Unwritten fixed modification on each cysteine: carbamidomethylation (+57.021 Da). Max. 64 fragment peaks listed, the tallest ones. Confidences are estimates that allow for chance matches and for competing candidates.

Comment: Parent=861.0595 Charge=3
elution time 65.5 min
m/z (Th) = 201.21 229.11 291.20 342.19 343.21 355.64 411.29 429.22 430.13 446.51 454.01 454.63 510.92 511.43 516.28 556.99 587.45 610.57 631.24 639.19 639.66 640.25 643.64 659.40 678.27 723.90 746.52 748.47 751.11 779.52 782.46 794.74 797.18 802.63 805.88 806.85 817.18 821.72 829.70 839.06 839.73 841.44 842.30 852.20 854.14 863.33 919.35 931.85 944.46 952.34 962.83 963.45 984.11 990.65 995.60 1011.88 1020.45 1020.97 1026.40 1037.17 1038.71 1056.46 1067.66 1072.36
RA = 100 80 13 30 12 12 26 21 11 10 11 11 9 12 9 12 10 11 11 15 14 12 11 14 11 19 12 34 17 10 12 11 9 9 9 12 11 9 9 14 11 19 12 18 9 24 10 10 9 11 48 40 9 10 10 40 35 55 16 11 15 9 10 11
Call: DLISLDSIDNHSSTGGQSDQGYGSK
Assignment confidence: confident
Elemental formula: C105H165N31O45; Calculated mass: 2580.1576 Da; Explained intensity: 42%; Bonds covered: 12 of 24; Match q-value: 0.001; Order taken from the database: D1-L2, D9-N10, H11-G15, S18-Y22, G23-K25
Explained peaks:
291.20: y3
841.44: y8
1026.40: y10
748.47: y15(2+)
863.33: y17(2+)
919.35: y18(2+)
962.83: y19(2+)
1020.45: y20(2+)
229.11: b2
342.19: b3
429.22: b4
806.85: b16(2+)
952.34: y9-NH3
201.21: a2
944.46: a9
842.30: y8 isotope

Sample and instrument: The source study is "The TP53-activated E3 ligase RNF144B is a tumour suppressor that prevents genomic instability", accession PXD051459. The sample analysed here came from Mus musculus. The sample: material: oncogene-expressing (E1A, HRas G12V) mouse embryonic fibroblasts; genotype: Rnf144b knockdown (shRNA); medium: DMEM with 10% FBS. The digesting enzyme was trypsin. Tandem mass spectra were obtained on Orbitrap Eclipse by means of HCD fragmentation. Fragment tolerance: 0.5 m/z.